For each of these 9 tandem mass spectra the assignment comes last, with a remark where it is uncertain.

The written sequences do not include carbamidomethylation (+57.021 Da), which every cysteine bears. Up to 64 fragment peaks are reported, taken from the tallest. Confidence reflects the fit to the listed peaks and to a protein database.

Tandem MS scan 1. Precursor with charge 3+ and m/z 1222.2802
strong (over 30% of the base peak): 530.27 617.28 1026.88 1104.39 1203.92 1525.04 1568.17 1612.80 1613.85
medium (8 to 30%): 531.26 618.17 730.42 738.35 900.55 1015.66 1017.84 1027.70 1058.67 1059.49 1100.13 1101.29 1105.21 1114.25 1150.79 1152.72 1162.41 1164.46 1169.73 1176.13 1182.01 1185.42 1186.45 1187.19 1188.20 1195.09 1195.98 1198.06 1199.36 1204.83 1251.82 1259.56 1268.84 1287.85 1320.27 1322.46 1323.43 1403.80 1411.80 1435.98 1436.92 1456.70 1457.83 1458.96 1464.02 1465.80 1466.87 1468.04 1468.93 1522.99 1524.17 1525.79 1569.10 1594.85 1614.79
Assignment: GGYDPTFPQATTSAAFPPAVFDLLALDGLLSPEER isolated at M+1
Certainty: 0.90
Molecular formula: C168H251N39O53; From protein: Acyl-CoA oxidase (CHLRE_16g695100v5, A0A2K3CS90); Residues: 43-77; Species: Chlamydomonas reinhardtii
Annotation:
m/z 530.27: y4
m/z 617.28: y5 +S
m/z 730.42: y6 +L
m/z 900.55: y8 +GL
m/z 1015.66: y9 +D
m/z 1026.88: y19^2
m/z 1100.13: y20^2 +F
m/z 1464.02: y28^2
m/z 738.35: b7
m/z 1465.80: b15
m/z 1612.80: b16 +F
m/z 1268.84: b25^2
m/z 1468.04: b29^2
m/z 1568.17: b31^2 +LS
m/z 531.26: y4 isotope
m/z 618.17: y5 isotope
m/z 1466.87: b15 isotope
m/z 1613.85: b16 isotope

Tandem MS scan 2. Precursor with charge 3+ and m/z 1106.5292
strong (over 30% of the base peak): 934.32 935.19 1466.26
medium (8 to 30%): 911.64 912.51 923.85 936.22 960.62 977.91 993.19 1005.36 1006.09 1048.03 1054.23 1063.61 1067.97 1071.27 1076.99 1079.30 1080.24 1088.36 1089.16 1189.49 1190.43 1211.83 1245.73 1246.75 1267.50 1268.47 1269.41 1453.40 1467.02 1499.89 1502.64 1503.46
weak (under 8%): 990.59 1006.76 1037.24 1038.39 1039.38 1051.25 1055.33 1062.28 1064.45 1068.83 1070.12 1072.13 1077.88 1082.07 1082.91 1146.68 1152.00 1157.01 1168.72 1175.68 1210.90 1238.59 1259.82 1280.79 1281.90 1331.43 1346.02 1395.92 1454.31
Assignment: DSFMSAQEAKDWGLIDEILTERPAAEVHSA isolated at M+1
Certainty: 0.15
Not ruled out: DSFMSAQ(+0.98)EAKDWGLIDEILTERPAAEVHSA (0.10)
Annotation, assuming the first:
m/z 1280.79: y12
m/z 1054.23: y19^2
m/z 1175.68: y21^2 +KD
m/z 1502.64: b27^2

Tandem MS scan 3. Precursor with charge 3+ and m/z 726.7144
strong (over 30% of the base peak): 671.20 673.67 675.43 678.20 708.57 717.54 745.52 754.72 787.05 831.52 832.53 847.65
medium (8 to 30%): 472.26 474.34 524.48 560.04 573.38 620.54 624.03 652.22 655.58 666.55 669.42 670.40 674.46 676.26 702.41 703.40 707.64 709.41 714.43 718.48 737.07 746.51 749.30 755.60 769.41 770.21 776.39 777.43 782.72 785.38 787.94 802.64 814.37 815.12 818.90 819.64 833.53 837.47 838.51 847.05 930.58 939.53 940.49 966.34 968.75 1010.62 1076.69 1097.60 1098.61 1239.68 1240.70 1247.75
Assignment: AAQKAGSGAPAPPAAKGGAGGADAAR isolated at M+2
Certainty: 0.55
Annotation:
m/z 669.42: y16^2
m/z 671.20: b8
m/z 624.03: b15^2
m/z 837.47: b21^2
m/z 966.34: b24^2 +ADA
m/z 785.38: y10-17
m/z 930.58: y11 or b23^2

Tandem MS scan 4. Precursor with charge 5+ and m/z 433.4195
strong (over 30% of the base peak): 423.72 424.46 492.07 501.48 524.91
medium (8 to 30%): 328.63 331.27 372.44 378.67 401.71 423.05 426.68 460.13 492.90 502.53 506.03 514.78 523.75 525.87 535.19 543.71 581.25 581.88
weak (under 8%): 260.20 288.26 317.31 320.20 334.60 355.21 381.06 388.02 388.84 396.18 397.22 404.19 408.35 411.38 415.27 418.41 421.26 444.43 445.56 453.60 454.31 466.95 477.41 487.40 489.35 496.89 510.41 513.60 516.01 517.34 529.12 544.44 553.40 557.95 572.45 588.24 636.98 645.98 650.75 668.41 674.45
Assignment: AANPGKHDADALEGFDVVAHK isolated at M+1
Certainty: 0.99
Molecular formula: C94H144N28O31; From protein: VLRF1 domain-containing protein (CHLRE_07g325715v5, A0A2K3DJD0); Residues: 253-273; Species: Chlamydomonas reinhardtii
Annotation:
m/z 355.21: y3 +AHK
m/z 454.31: y4 +V
m/z 553.40: y5 +V
m/z 668.41: y6 +D
m/z 501.48: y9^2 +EGF
m/z 372.44: y10^3 +L
m/z 524.91: b11^2
m/z 581.25: b12^2 +L

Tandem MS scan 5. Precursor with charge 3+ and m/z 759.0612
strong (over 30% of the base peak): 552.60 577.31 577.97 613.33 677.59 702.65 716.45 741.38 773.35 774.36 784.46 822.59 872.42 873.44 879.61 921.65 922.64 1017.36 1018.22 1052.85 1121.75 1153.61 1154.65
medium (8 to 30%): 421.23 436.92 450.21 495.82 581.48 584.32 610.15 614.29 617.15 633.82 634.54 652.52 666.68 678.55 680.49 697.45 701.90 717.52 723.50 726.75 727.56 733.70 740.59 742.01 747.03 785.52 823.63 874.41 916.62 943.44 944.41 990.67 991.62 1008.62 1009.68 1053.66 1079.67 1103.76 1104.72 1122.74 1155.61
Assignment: AVAPGELLAVSLPLAVCYCDR isolated at M+1
Certainty: 0.99
Molecular formula: C100H164N26O30S2; From protein: Uncharacterized protein (CHLRE_12g510550v5, A0A2K3D2L5); Residues: 386-406; Species: Chlamydomonas reinhardtii
Annotation:
m/z 450.21: y3 +CDR
m/z 613.33: y4 +Y
m/z 773.35: y5 +C
m/z 872.42: y6 +V
m/z 436.92: y6^2
m/z 943.44: y7 +A
m/z 1153.61: y9 +PL
m/z 577.31: y9^2
m/z 633.82: y10^2 +L
m/z 677.59: y11^2 +S
m/z 1017.36: y18^2
m/z 1052.85: y19^2 +A
m/z 822.59: b9
m/z 921.65: b10 +V
m/z 1008.62: b11 +S
m/z 1121.75: b12 +L
m/z 610.15: b13^2 +P
m/z 666.68: b14^2 +L
m/z 701.90: b15^2 +A
m/z 990.67: b11-18
m/z 1103.76: b12-18
m/z 552.60: b12-18^2
m/z 723.50: a8
m/z 614.29: y4 isotope
m/z 774.36: y5 isotope
m/z 823.63: b9 isotope
m/z 873.44: y6 isotope
m/z 922.64: b10 isotope
m/z 944.41: y7 isotope
m/z 991.62: b11-18 isotope
m/z 1009.68: b11 isotope
m/z 1104.72: b12-18 isotope
m/z 1122.74: b12 isotope
m/z 1154.65: y9 isotope

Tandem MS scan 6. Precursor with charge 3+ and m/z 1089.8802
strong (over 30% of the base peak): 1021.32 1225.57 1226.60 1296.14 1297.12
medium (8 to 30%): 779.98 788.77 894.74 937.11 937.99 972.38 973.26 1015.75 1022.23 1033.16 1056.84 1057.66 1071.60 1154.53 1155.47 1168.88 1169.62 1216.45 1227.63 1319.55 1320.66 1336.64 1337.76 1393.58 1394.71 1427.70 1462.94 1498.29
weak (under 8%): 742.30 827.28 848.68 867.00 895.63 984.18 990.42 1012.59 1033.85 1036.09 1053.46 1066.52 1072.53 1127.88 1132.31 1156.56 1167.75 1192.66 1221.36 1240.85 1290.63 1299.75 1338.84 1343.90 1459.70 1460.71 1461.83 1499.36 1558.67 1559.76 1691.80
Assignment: AGEQ(+0.98)GAVAAAGEAAAPAPEAPAAPGGVAAAAADAAAAPR isolated at M+1
Certainty: 0.35
Not ruled out: AGEQGAVAAAGEAAAPAPEAPAAPGGVAAAAADAAAAPR isolated at M+2 (0.25)
A deamidated peptide is hard to tell from a heavier isotope of the unmodified one.
Annotation, assuming the first:
m/z 742.30: y8
m/z 1336.64: y16
m/z 788.77: y19^2 +PAA
m/z 937.11: y22^2 +PEA
m/z 972.38: y23^2 +A
m/z 1021.32: y24^2 +P
m/z 1056.84: y25^2 +A
m/z 1127.88: y27^2 +AA
m/z 827.28: b10
m/z 1226.60: b15
m/z 1691.80: b20
m/z 894.74: b21^2 +P
m/z 1071.60: b26^2
m/z 1462.94: b36^2
m/z 1498.29: b37^2 +A
m/z 1460.71: y18-18
m/z 1066.52: b13-18
m/z 1337.76: y16 isotope

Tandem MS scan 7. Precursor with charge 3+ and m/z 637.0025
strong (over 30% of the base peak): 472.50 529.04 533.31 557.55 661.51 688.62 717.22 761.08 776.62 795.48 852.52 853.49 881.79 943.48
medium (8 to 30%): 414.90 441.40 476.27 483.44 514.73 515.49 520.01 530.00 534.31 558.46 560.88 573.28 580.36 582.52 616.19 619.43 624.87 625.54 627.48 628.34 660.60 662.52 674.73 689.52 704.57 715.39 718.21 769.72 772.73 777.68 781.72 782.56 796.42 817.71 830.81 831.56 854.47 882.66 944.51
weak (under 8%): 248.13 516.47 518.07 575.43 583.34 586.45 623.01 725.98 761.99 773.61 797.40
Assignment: ARQMVELDIGYVGEVTK isolated at M+1
Certainty: 0.99
Molecular formula: C83H138N22O27S; From protein: acetylglutamate kinase (CHLRE_01g015000v5, A8HPI1); Residues: 188-204; Species: Chlamydomonas reinhardtii
Annotation:
m/z 248.13: y2 +TK
m/z 476.27: y4 +EV
m/z 533.31: y5 +G
m/z 795.48: y7 +YV
m/z 852.52: y8 +G
m/z 483.44: y9^2 +I
m/z 586.45: b5
m/z 715.39: b6 +E
m/z 414.90: b7^2 +L
m/z 943.48: b8 +D
m/z 472.50: b8^2
m/z 529.04: b9^2 +I
m/z 557.55: b10^2 +G
m/z 688.62: b12^2 +YV
m/z 717.22: b13^2 +G
m/z 781.72: b14^2 +E
m/z 881.79: b16^2 +VT
m/z 534.31: y5 isotope
m/z 796.42: y7 isotope
m/z 853.49: y8 isotope
m/z 944.51: b8 isotope

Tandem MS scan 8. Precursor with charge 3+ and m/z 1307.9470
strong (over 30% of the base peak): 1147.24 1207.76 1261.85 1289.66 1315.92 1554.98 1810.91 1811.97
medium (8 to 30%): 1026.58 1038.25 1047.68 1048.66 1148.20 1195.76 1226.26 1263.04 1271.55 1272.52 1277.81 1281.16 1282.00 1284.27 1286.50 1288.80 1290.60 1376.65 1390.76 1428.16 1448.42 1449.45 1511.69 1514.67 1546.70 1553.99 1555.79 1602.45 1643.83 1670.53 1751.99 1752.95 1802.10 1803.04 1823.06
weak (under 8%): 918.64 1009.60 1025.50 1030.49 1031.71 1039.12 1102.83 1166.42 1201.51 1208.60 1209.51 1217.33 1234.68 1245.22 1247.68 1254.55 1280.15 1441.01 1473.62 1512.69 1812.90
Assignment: HYPGQTEPDGEDYNIEPVEEGPRPFFCLLDTGLK isolated at M+2
Certainty: 0.40
Not ruled out: HYPGQTEPDGEDYN(+0.98)IEPVEEGPRPFFCLLDTGLK isolated at M+1 (0.10)
A deamidated peptide is hard to tell from a heavier isotope of the unmodified one.
Annotation, assuming the first:
m/z 1038.25: y18^2
m/z 1102.83: y19^2 +E
m/z 1448.42: y25^2
m/z 1261.85: y33^3
m/z 1025.50: b9
m/z 1751.99: b30^2
m/z 1288.80: y22-18^2

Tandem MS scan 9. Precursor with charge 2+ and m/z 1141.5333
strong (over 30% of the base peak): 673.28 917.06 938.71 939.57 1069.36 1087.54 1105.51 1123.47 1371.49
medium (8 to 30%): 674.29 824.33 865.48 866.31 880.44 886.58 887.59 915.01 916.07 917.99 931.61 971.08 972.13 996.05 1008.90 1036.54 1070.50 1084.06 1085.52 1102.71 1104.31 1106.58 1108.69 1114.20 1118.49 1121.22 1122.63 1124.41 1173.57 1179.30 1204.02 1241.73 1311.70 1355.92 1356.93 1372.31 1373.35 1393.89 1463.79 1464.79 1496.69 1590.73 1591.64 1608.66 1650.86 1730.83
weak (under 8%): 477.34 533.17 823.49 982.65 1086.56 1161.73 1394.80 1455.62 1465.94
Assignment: WDSAATWTNYANQVPVSGADK isolated at M+1
Certainty: 0.40
Annotation:
m/z 477.34: y5
m/z 673.28: y7 +PV
m/z 1085.52: y11
m/z 1463.79: y14 +TNY
m/z 1608.66: b14
m/z 1179.30: b10-17
m/z 1590.73: b14-18
m/z 1591.64: b14-17
m/z 674.29: y7 isotope
m/z 1086.56: y11 isotope
m/z 1464.79: y14 isotope

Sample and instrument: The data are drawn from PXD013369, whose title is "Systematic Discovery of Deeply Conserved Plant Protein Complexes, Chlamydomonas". Species: Chlamydomonas reinhardtii. The protein sample was treated with trypsin for digestion. Fragment tolerance: 0.5 m/z.